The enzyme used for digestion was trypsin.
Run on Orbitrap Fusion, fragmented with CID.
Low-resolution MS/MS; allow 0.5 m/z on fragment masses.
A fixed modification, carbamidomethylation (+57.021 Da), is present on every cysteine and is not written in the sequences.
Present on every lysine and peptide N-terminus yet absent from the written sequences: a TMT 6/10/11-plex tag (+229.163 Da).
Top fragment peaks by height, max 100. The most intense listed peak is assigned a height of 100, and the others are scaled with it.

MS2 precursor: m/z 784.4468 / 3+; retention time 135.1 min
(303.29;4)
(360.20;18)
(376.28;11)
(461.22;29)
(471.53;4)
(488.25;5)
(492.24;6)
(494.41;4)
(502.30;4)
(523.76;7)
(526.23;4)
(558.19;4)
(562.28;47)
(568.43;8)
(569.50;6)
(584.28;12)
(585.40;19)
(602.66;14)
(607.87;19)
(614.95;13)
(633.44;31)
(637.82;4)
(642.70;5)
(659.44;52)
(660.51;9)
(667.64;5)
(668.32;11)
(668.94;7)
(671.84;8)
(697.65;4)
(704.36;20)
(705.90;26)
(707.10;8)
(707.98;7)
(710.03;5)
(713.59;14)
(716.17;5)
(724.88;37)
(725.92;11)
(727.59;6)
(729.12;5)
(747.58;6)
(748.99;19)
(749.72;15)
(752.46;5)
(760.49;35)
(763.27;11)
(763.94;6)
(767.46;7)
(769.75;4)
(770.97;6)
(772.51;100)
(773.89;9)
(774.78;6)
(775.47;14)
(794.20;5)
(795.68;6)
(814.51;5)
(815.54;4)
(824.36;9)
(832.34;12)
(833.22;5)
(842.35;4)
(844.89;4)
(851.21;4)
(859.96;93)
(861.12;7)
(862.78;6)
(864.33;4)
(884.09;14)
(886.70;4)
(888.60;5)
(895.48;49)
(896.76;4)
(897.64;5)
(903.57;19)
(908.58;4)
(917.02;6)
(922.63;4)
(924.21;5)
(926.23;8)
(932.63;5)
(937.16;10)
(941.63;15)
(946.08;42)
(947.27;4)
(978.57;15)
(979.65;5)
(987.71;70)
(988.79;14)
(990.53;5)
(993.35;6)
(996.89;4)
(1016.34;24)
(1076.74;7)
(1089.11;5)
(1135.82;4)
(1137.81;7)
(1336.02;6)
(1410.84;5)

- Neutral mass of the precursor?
  Neutral mass = 3 × (m/z − 1.00728) = 2350.319 Da.

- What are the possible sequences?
    QQVPLPTAASLLAQAATTGQR - confident

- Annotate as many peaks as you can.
  y2 = 303.29, y3 = 360.20, y4 = 461.22, y5 = 562.28, b3 = 585.40, y6 = 633.44, b11-H2O++ = 659.44, b11++ = 668.32, y7 = 704.36, b12++ = 724.88, b13++ = 760.49, b14++ = 824.36, y8 = 832.34, y8 isotope = 833.22, b15++ = 859.96, y18++ = 884.09, b16++ = 895.48, y9 = 903.57, b17-H2O++ = 937.16, b17++ = 946.08, b18-H2O++ = 987.71, b20++ = 1089.11

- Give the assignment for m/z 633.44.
  The identity of the m/z 633.44 peak is y6: the last 6 residues (ATTGQR), charge 1+.

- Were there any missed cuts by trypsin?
  No, none.